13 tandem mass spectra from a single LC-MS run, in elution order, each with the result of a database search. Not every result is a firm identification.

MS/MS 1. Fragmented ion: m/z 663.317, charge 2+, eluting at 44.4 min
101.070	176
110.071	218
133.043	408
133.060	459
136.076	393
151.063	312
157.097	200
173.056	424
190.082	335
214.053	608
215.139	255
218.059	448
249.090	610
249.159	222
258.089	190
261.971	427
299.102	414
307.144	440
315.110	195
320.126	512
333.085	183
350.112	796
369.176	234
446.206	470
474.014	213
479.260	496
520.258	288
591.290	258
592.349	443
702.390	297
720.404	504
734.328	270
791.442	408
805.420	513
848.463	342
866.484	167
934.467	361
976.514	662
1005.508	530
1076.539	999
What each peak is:
* 133.043 = imm. C(cam)
* 249.090 = b2
* 307.144 = y2
* 320.126 = b3
* 520.258 = y4
* 591.290 = y5
* 734.328 = b7
* 805.420 = y7
* 934.467 = y8
* 1005.508 = y9
* 1076.539 = y10
Leading candidate: TM(+15.99)AAETLANVC(+57.02)K via the M+1 peak (0.99)

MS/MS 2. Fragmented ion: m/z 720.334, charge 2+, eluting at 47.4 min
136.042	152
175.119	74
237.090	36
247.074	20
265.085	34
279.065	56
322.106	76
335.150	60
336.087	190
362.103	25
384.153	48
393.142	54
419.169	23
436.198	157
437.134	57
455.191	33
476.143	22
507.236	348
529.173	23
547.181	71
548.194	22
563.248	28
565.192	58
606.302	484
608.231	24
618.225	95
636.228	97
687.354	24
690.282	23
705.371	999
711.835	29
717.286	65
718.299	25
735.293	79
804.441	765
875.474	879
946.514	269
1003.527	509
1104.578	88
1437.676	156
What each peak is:
* 175.119 = y1
* 237.090 = internal M(+31.99)T-CO
* 247.074 = internal M(+31.99)T-H2O
* 265.085 = internal M(+31.99)T
* 279.065 = internal DM(+31.99)
* 322.106 = internal M(+31.99)TG
* 335.150 = y2
* 336.087 = b3
* 393.142 = internal M(+31.99)TGA
* 419.169 = y3-NH3
* 436.198 = y3
* 437.134 = b4
* 476.143 = b5-H2O
* 507.236 = y4
* 547.181 = b6-H2O
* 565.192 = b6
* 606.302 = y5
* 608.231 = a7
* 618.225 = b7-H2O
* 636.228 = b7
* 705.371 = y6
* 717.286 = b8-H2O
* 735.293 = b8
* 804.441 = y7
* 875.474 = y8
* 946.514 = y9
* 1003.527 = y10
* 1104.578 = y11
Leading candidate: GDM(+31.99)TGAAVVVATC(+57.02)R (0.90)

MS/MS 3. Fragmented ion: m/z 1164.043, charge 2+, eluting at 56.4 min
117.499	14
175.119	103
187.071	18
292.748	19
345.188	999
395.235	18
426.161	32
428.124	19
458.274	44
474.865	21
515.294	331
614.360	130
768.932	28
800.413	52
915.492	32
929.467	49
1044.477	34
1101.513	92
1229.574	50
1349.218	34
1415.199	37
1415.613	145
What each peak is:
* 175.119 = y1
* 187.071 = internal GE
* 345.188 = y3
* 458.274 = y4
* 515.294 = y5
* 614.360 = y6
* 800.413 = y8
* 929.467 = y9
* 1044.477 = y10
* 1101.513 = y11
* 1229.574 = y12
Leading candidate: GLIGEQGEQGEQGDEGEVGIP(+15.99)GR (0.75)

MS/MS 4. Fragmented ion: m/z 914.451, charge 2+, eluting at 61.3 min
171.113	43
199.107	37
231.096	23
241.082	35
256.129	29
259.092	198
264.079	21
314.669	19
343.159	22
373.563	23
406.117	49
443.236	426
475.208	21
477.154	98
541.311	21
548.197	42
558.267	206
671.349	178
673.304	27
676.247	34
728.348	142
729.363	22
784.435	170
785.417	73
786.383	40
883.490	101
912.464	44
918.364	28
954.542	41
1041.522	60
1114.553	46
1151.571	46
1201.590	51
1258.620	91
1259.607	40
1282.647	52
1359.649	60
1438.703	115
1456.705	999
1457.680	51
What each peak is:
* 171.113 = internal AV
* 199.107 = internal PT
* 231.096 = a2
* 241.082 = b2-H2O
* 256.129 = internal PTG
* 259.092 = b2
* 343.159 = internal PTGS
* 443.236 = y4
* 558.267 = y5
* 671.349 = y6
* 784.435 = y7
* 785.417 = y15²⁺
* 883.490 = y8
* 954.542 = y9
* 1114.553 = y10
* 1201.590 = y11
* 1258.620 = y12
* 1359.649 = y13
* 1438.703 = y14-H2O
* 1456.705 = y14
Leading candidate: EELPTGSC(+57.02)AVIIN(+0.98)GPNR (0.99)

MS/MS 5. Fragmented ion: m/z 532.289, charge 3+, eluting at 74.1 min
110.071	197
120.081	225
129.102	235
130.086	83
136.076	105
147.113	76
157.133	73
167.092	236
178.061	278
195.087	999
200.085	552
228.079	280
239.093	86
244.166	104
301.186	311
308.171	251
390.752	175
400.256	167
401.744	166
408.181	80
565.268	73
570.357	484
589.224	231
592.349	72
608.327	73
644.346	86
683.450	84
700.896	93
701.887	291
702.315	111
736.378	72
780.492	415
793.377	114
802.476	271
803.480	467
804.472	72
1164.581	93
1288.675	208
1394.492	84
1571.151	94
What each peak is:
* 110.071 = imm. H
* 129.102 = y1-H2O
* 130.086 = y1-NH3
* 147.113 = y1
* 167.092 = a2
* 195.087 = b2
* 244.166 = y2
* 301.186 = y3
* 308.171 = b3
* 390.752 = y8²⁺
* 400.256 = y4
* 408.181 = b8²⁺
* 565.268 = b6
* 570.357 = y6
* 644.346 = y13²⁺
* 683.450 = y7
* 700.896 = y14²⁺
* 780.492 = y8
Leading candidate: GHLAADLDPLGIVGPK and a sodium ion in place of a proton (+21.982 Da), position not fixed by the fragments (0.90)

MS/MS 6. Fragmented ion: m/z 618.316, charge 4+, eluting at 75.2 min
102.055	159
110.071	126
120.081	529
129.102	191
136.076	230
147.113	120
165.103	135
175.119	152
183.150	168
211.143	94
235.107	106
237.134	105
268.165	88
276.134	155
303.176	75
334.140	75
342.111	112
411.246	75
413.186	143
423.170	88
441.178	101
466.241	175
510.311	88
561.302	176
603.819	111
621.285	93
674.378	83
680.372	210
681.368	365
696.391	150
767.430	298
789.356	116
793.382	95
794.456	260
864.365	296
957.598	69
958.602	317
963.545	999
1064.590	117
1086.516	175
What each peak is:
* 102.055 = imm. E
* 110.071 = imm. H
* 120.081 = imm. F
* 136.076 = imm. Y
* 175.119 = y1
* 237.134 = b2
* 303.176 = y3
* 466.241 = y4
* 680.372 = y6
* 789.356 = b14²⁺
Leading candidate: VHDFMPENVHISGNVLTIYGAR via the M+1 peak (0.85)

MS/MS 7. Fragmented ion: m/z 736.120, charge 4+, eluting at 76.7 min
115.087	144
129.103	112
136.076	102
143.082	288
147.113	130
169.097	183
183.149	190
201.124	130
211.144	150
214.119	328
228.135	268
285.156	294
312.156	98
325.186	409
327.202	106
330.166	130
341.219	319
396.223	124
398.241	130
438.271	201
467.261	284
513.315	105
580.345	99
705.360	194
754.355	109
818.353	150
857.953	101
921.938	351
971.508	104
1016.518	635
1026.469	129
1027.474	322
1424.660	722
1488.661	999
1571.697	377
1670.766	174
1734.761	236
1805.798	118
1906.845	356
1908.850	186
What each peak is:
* 115.087 = a2
* 129.103 = y1-H2O
* 143.082 = b2
* 147.113 = y1
* 214.119 = b3
* 285.156 = b4
* 325.186 = internal PLN
* 327.202 = internal AAAL
* 341.219 = internal LNI
* 398.241 = b5
* 438.271 = internal LPLN
* 467.261 = b6-H2O
* 580.345 = b7-H2O
* 705.360 = y7
* 818.353 = y14²⁺
* 1571.697 = y14-CH4SO
* 1670.766 = y15-CH4SO
* 1734.761 = y15
* 1805.798 = y16
* 1906.845 = y17
Leading candidate: AAAALSLPLNITAVMPLC(+57.02)EHM(+31.99)PSGM(+15.99)AVK (0.25); AAAALSLPLNITAVM(+15.99)PLC(+57.02)EHM(+31.99)PSGMAVK (0.05)

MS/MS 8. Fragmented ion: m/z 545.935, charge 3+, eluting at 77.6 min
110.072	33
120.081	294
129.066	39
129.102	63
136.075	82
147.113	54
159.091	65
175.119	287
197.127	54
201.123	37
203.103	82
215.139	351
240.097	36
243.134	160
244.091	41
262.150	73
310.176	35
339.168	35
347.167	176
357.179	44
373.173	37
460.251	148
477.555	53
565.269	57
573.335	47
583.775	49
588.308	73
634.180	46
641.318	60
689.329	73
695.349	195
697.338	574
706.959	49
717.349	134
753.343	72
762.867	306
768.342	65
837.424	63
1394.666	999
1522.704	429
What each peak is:
* 175.119 = y1
* 215.139 = a2
* 243.134 = b2
* 244.091 = internal EN
* 339.168 = b3-H2O
* 347.167 = y3
* 357.179 = b3
* 460.251 = y4
* 583.775 = y10²⁺
* 588.308 = y5
* 697.338 = y12²⁺
* 717.349 = y6
* 753.343 = y13-NH3²⁺
* 1522.704 = y13
Leading candidate: LENLENLAEQLGDR, carrying a sodium ion in place of a proton (+21.982 Da) at an undetermined site (0.90)

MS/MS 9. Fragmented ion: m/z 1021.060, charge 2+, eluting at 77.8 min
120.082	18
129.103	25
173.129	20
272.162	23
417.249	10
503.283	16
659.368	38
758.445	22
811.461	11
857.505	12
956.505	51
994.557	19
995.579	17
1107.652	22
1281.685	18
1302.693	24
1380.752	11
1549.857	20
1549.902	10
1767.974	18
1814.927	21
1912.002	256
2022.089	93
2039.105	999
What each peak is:
* 120.082 = imm. F
* 129.103 = y1-H2O
* 272.162 = b3
* 503.283 = y4
* 659.368 = y6
* 758.445 = y7
* 857.505 = y8
* 994.557 = y9
* 1107.652 = y10
* 1281.685 = b12
* 1380.752 = b13
* 1549.857 = y14
* 1767.974 = y16
* 2039.105 = precursor
Leading candidate: TGIFASQQVLHVVGVQIDK via the M+2 peak (0.90)

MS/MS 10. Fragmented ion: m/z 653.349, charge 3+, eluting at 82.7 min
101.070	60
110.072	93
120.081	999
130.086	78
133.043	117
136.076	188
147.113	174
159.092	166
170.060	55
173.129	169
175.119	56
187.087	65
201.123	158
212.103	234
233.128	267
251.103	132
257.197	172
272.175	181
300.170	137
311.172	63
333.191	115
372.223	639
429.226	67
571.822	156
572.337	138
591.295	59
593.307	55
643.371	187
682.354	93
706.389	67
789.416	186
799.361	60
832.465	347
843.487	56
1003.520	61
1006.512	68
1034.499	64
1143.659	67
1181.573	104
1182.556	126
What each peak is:
* 110.072 = imm. H
* 120.081 = imm. F
* 130.086 = y1-NH3
* 133.043 = imm. C(cam)
* 147.113 = y1
* 201.123 = y2-NH3
* 372.223 = y4
* 572.337 = y6
* 593.307 = b5
* 643.371 = y7
* 706.389 = b6
* 789.416 = b7-H2O
* 843.487 = y9
* 1003.520 = y10
Leading candidate: NHLLDLTFC(+57.02)SLATVPGAK via the M+1 peak (0.90)

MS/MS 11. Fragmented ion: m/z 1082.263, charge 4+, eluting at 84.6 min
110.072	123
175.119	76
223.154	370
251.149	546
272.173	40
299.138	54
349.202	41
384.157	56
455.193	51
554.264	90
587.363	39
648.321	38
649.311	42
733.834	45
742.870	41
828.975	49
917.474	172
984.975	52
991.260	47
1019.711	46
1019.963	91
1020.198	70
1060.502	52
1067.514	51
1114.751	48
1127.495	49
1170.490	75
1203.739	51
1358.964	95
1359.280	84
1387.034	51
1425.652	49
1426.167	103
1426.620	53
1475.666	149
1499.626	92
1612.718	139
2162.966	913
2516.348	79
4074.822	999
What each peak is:
* 110.072 = imm. H
* 175.119 = y1
* 223.154 = a2
* 251.149 = b2
* 587.363 = y4
* 917.474 = y15²⁺
* 1067.514 = y18²⁺
* 1127.495 = b9
* 1358.964 = y34³⁺
* 1425.652 = y24²⁺
* 1475.666 = b12
* 4074.822 = y34
Leading candidate: HLPM(+15.99)VQEEFPHNPEDFVEANDPTVEEEEAYKAWLLR via the M+1 peak (0.50); HLP(+15.99)MVQEEFPHNPEDFVEANDPTVEEEEAYKAWLLR via the M+1 peak (0.05)

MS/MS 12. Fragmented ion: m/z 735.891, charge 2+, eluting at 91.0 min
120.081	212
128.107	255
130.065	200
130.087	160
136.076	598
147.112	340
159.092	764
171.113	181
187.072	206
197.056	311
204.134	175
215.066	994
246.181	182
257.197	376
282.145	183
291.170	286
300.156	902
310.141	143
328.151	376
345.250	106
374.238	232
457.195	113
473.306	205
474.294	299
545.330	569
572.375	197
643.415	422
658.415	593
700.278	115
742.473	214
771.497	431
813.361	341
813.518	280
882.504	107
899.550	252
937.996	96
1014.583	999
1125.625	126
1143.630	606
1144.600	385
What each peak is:
* 130.087 = y1-NH3
* 147.112 = y1
* 171.113 = internal GL
* 187.072 = a2
* 197.056 = b2-H2O
* 215.066 = b2
* 246.181 = y2
* 300.156 = a3
* 310.141 = b3-H2O
* 328.151 = b3
* 345.250 = y3
* 457.195 = b4
* 474.294 = y4
* 545.330 = y5
* 658.415 = y6
* 700.278 = b6
* 771.497 = y7
* 813.361 = b7
* 899.550 = y8
* 1014.583 = y9
* 1125.625 = y10-H2O
* 1143.630 = y10
Leading candidate: (+42.01)-DGLEDQLLAEVVK (0.80)

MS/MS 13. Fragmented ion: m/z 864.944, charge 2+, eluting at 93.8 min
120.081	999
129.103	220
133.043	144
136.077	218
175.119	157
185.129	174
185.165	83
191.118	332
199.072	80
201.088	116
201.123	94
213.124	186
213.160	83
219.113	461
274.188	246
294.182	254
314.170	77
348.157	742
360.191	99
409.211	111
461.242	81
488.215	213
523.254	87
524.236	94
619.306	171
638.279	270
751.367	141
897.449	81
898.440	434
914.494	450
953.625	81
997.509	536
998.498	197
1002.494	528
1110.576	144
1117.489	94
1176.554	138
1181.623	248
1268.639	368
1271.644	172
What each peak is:
* 120.081 = imm. F
* 129.103 = y1-H2O
* 185.129 = internal AI
* 185.165 = internal IV-CO
* 191.118 = a2
* 201.088 = internal AE
* 201.123 = internal LS
* 213.160 = internal IV
* 219.113 = b2
* 294.182 = y2
* 314.170 = internal AEL
* 348.157 = b3
* 409.211 = y3
* 461.242 = b4
* 524.236 = y4
* 619.306 = b6
* 638.279 = y5
* 751.367 = y6
* 898.440 = y7
* 997.509 = y8
* 1110.576 = y9
* 1181.623 = y10
* 1268.639 = y11
Leading candidate: FAELSAIVFLNN(+0.98)DFK (0.65); FAELSAIVFLN(+0.98)NDFK (0.35)

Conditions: The specimen is from Drosophila melanogaster. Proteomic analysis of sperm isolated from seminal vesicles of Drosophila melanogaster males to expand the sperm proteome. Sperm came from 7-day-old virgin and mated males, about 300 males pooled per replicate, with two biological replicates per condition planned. The sample: strain: w1118; material: sperm from seminal vesicles; time: 7 days old; medium: cornmeal medium. The sample was digested using trypsin. Source instrument: Q Exactive.